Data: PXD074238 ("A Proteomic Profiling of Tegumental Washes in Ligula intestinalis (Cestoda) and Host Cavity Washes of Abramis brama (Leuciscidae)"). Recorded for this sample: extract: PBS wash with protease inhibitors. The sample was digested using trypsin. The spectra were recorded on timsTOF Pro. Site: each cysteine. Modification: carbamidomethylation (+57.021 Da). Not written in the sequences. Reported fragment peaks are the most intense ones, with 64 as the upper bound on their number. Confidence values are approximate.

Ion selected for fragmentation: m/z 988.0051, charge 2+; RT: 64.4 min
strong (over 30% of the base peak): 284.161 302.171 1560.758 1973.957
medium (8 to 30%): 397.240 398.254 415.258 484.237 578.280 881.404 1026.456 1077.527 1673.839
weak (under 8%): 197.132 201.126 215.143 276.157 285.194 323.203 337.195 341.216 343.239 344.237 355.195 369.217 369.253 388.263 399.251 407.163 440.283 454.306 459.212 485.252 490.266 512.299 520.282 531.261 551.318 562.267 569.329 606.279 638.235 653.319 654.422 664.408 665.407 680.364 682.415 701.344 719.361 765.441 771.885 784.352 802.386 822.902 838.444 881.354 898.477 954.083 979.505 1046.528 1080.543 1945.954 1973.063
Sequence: SLTLPGLSEPVPMYEDVK [very high, 99%]
Theoretical neutral mass: 1974.0020 Da
Precursor error: -3.2 ppm
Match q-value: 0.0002
Precursor neutral mass: 1973.996 Da
Stretches of unproven order: S1-L2, S8-E9, P10-V11, Y14-K18
Ion assignments: {"201.126": "b2+", "284.161": "b3-H2O+", "302.171": "b3+", "355.195": "int(PGLS)", "397.240": "b4-H2O+", "415.258": "b4+", "484.237": "int(PGLSE)", "512.299": "b5+", "551.318": "b6-H2O+", "569.329": "b6+", "653.319": "y5+", "654.422": "a7+", "664.408": "b7-H2O+", "682.415": "b7+", "771.885": "y14-H2O++", "784.352": "y6+", "881.404": "y7+", "898.477": "b9+", "979.505": "parent-NH3++", "1077.527": "y9+", "1560.758": "y14+", "1673.839": "y15+"}